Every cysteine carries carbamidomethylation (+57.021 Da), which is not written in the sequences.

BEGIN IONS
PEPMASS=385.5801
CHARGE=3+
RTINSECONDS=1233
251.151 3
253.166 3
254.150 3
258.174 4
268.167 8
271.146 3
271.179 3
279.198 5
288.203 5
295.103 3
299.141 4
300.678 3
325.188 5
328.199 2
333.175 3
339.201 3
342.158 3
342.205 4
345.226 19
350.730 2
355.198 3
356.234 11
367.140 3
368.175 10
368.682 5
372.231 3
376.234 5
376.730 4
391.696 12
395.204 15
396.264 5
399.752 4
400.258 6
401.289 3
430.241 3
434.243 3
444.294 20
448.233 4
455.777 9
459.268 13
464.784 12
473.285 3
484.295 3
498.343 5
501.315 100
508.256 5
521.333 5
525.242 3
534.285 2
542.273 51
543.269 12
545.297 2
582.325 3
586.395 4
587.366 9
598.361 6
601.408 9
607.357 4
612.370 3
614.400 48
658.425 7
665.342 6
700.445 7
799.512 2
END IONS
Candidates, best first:
- LIEVLKGAGVR, good, 90%
Modified residues: none | Formula: C52H95N15O14 | Mass error: +0.2 ppm | Bond coverage: 6 of 10 | Protein match: Immunity MXAN-0049 protein domain-containing protein (MXAN_2099, Q1DAJ6) | Residues: 39-49 | Residues the ladder does not order: G7-R11
Fragment ions: y7²⁺ = 350.73, y8²⁺ = 400.26, y9-H2O²⁺ = 455.78, y5 = 459.27, y9²⁺ = 464.78, y10²⁺ = 521.33, y6 = 587.37, y7 = 700.45, y8 = 799.51

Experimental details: The sample is from Myxococcus xanthus DK 1622. Conditions of this sample: strain: DK1622 background; material: cells. Enzyme used for proteolysis: trypsin. The mass spectrometer used was Orbitrap Exploris 480, with HCD as the fragmentation method.